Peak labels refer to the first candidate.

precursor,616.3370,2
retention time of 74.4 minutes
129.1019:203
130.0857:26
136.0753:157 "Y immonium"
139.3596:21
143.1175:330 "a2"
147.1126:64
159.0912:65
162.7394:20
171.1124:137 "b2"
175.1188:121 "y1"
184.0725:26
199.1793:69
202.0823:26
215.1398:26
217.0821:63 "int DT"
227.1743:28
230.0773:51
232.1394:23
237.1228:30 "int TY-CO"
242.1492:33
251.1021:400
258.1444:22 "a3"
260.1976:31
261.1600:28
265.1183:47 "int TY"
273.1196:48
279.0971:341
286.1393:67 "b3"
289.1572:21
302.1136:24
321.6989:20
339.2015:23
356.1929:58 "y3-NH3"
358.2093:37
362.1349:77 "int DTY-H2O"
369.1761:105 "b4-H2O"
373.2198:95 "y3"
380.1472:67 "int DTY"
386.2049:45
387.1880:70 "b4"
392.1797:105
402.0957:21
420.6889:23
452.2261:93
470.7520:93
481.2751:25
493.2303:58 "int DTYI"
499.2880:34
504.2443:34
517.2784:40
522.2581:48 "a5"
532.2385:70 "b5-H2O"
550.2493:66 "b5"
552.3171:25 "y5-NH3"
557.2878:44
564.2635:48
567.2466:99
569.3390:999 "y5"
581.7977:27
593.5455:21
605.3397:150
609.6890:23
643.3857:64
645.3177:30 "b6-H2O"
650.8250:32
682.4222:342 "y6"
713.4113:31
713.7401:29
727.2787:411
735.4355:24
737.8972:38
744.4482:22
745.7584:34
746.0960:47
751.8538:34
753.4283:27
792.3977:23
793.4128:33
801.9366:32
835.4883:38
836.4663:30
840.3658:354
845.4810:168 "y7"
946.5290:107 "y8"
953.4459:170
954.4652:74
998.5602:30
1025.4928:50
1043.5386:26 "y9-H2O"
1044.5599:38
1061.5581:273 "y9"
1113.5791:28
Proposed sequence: AVDTYIPVPTR
Confidence: 99%
Modified residues: none
Monoisotopic mass: 1230.6608 Da
Error: -1.1 ppm
Intensity explained: 46%
Bond coverage: 7 of 10
Measured neutral mass: 1230.659 Da

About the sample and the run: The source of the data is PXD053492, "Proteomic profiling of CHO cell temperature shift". Species sampled: Cricetulus griseus. Recorded for this sample: strain: CHO-K1 (monoclonal antibody producing); material: cells; medium: SFM-II; treatment: temperature shift to 31 °C. The enzyme used for digestion was trypsin. Fragmentation was carried out by HCD, with Orbitrap Eclipse as the instrument.